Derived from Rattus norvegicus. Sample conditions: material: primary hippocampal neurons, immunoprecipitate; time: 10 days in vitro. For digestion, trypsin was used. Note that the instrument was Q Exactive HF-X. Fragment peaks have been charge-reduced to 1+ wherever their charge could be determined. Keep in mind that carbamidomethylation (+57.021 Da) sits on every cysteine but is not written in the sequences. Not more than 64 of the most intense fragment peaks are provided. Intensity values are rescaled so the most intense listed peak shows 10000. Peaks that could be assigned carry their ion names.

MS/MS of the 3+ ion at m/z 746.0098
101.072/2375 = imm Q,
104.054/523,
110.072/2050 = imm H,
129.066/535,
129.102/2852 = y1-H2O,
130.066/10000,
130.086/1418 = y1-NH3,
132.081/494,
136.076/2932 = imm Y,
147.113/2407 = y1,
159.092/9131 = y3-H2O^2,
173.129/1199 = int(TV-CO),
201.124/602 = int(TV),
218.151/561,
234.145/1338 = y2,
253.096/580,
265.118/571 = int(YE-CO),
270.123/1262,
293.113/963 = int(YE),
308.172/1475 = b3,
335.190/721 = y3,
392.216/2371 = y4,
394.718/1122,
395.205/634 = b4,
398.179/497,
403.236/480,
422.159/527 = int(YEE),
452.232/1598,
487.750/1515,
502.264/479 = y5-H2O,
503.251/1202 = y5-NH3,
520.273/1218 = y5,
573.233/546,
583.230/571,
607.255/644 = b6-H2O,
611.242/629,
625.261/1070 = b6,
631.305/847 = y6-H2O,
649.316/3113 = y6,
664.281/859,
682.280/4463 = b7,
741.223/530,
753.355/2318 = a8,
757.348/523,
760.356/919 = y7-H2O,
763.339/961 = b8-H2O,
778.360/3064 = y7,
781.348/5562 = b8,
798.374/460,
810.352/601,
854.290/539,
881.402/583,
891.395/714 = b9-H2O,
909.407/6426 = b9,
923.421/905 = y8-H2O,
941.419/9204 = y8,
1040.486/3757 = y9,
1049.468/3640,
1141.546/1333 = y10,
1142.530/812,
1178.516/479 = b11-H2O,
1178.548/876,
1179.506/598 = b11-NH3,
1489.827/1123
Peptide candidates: {"VAHSDDGVQWTVYEEQGTSK": "99%"}
Monoisotopic mass: 2235.0080 Da; Precursor mass error: -0.2 ppm; Intensity explained: 72%; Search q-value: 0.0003; Neutral mass: 2235.008 Da; Order taken from the database: V1-H3